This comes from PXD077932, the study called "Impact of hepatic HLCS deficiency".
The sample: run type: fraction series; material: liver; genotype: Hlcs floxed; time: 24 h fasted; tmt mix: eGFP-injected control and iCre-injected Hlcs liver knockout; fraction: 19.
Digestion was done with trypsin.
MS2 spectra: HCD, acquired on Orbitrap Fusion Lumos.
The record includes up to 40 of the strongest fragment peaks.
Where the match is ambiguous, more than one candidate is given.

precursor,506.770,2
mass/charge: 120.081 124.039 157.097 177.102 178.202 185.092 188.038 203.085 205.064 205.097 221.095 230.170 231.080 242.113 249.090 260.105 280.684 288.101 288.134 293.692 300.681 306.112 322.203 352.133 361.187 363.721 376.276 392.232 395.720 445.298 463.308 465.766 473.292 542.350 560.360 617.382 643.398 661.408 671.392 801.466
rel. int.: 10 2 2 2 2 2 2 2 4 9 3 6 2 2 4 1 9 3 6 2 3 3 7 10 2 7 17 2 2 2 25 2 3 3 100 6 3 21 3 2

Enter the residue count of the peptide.
7 residues in total.

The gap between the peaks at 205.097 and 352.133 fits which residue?
Observed 147.036, residue mass 147.035, matched to methionine (M) with oxidation.

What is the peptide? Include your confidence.
1. FGM(ox)TPSK(tmt) | 99%

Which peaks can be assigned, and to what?
mz,ion
376.276,y1
463.308,y2
560.360,y3
661.408,y4
205.097,b2
352.133,b3
445.298,y2-H2O
542.350,y3-H2O
643.398,y4-H2O
322.203,y4-H2O++
395.720,y5-H2O++
801.466,y6-CH4SO
288.134,b3-CH4SO
177.102,a2
157.097,int PS-CO
185.092,int PS
205.064,int GM(ox)
221.095,int M(ox)T-CO
231.080,int M(ox)T-H2O
249.090,int M(ox)T
288.101,int GM(ox)T-H2O
306.112,int GM(ox)T
120.081,F immonium
230.170,tag ion

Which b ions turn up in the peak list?
b2 and b3.